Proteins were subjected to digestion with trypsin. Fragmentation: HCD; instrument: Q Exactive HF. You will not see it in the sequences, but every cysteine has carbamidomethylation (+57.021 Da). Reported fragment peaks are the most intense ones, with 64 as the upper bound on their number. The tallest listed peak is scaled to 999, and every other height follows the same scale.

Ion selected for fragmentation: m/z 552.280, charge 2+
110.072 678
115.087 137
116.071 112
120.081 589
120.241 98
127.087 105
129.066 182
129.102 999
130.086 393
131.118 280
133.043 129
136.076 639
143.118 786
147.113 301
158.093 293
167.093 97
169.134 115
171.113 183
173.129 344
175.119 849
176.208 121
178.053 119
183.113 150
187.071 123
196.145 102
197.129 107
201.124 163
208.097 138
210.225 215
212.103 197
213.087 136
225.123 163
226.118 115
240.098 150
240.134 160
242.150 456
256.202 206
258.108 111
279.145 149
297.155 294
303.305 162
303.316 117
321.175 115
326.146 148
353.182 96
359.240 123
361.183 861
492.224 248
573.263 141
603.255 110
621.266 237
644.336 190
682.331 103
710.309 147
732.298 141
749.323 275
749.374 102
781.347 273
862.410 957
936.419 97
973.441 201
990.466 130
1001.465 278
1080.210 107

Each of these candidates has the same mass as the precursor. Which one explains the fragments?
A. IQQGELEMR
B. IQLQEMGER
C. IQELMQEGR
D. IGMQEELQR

The answer is B.

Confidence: 99%
What each peak is: 158.09: y1-17, 175.12: y1, 225.12: b2-17, 242.15: b2, 361.18: y3, 492.22: y4, 603.26: y5-18, 621.27: y5, 732.30: y6-17, 749.32: y6, 862.41: y7, 973.44: y8-17, 990.47: y8